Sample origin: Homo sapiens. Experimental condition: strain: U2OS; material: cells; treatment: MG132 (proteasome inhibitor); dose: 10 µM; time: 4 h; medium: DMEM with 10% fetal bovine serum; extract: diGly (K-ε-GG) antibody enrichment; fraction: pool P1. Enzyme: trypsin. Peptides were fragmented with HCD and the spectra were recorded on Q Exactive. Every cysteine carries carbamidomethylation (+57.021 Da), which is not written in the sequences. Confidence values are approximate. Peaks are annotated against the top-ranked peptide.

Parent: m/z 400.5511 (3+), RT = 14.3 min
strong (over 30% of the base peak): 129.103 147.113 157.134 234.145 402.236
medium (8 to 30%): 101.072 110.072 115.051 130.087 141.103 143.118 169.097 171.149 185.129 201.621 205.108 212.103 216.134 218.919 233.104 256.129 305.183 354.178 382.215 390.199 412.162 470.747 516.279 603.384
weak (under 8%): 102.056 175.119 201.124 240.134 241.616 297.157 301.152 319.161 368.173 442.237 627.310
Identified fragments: y1 at 147.11 | y2 at 234.15 | y3 at 305.18 | y4 at 402.24 | y4++ at 201.62 | y5 at 516.28 | b2 at 185.13 | y1-H2O at 129.10 | y1-NH3 at 130.09 | y2-H2O at 216.13 | y6-NH3 at 627.31 | a2 at 157.13 | int PA-CO at 141.10 | int PA at 169.10 | int NP at 212.10 | int PAS at 256.13 | imm(Q) at 101.07 | imm(E) at 102.06
Proposed peptides:
- ALEK(gg)QNPASK (0.99)
Intensity explained: 68%
Bond coverage: 6 of 9
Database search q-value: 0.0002
Species: Homo sapiens
Residues the ladder does not order: A1-L2, E3-Q5